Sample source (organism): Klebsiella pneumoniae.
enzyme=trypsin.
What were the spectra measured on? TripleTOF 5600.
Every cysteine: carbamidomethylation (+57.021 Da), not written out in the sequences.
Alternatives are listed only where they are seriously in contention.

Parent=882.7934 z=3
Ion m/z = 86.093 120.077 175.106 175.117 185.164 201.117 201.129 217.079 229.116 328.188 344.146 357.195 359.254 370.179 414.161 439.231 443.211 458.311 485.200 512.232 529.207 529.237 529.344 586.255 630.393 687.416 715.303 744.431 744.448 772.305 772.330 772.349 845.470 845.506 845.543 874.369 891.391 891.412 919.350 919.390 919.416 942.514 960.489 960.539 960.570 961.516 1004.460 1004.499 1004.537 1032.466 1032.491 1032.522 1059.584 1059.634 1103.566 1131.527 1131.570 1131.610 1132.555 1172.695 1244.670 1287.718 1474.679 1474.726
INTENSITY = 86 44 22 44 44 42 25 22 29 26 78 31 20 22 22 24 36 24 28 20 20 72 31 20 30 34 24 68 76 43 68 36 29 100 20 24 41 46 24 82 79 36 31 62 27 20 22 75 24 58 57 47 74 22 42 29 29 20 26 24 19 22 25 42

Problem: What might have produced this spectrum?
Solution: RAEGDGEGFIVIDDLVDTGGTAVAIR (99%)

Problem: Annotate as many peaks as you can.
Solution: 175.117 is y1+ | 458.311 is y4+ | 529.344 is y5+ | 630.393 is y6+ | 687.416 is y7+ | 744.431 is y8+ | 845.470 is y9+ | 1059.584 is y11+ | 357.195 is b3+ | 529.237 is b5+ | 586.255 is b6+ | 715.303 is b7+ | 772.330 is b8+ | 919.390 is b9+ | 1032.466 is b10+ | 1131.527 is b11+ | 1474.679 is b14+ | 942.514 is y10-H2O+ | 891.391 is a9+ | 328.188 is internal-VID | 344.146 is internal-IDD | 443.211 is internal-VIDD

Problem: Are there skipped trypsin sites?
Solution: Cleavage did not occur after R1; the total is 1.